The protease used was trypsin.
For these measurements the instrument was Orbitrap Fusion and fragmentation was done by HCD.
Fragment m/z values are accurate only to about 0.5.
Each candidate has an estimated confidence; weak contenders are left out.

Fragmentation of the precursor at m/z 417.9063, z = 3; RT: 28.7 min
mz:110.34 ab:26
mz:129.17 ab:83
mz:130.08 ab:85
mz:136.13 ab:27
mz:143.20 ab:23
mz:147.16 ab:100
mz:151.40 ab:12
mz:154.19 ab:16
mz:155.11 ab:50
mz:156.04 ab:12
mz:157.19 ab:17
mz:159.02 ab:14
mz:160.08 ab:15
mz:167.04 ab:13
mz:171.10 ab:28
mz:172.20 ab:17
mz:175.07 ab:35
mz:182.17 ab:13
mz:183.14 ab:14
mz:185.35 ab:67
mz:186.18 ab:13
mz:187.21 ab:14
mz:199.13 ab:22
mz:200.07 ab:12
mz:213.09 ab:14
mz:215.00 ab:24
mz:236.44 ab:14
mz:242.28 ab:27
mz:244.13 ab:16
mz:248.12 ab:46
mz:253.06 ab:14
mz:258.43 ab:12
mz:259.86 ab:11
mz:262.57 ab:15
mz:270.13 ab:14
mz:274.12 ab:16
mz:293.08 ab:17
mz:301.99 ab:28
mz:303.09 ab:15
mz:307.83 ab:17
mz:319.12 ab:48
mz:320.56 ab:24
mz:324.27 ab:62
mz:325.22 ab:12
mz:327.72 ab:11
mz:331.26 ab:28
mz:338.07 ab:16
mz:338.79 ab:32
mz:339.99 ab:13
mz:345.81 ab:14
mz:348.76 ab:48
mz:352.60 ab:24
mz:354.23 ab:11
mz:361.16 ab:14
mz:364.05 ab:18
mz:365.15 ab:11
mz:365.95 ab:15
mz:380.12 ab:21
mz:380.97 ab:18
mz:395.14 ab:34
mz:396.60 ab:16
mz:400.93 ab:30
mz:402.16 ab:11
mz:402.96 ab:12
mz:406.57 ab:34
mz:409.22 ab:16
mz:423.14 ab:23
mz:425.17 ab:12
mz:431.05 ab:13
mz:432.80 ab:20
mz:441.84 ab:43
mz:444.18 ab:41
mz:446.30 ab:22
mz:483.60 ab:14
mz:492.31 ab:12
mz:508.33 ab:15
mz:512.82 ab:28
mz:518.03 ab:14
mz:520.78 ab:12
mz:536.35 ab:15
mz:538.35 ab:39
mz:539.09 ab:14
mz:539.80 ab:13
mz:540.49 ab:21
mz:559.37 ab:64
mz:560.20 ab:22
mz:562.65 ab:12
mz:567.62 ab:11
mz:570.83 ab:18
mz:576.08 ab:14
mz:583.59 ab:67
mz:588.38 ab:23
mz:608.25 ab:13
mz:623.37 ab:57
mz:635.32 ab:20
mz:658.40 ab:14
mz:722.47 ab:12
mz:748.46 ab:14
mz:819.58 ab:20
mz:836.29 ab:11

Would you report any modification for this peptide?
No modifications to list.

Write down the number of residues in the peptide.
The peptide has 12 residues.

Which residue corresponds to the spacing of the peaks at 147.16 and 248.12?
Difference 100.96, in line with threonine (T) (residue mass 101.05).

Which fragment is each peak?
y(1) +K at 147.16 | y(2) +T at 248.12 | y(4) +VV at 446.30 | y(5) +L at 559.37 | y(6)²⁺ +H at 348.76 | y(7)²⁺ +D at 406.57 | y(8)²⁺ +A at 441.84 | y(1)-H2O at 129.17 | y(5) iso1 at 560.20

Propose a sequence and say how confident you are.
  QAAVADHLVVTK (99%)

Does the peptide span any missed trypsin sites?
None present.

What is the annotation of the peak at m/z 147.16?
The m/z 147.16 peak is y(1), meaning the last residue (K), charge 1+.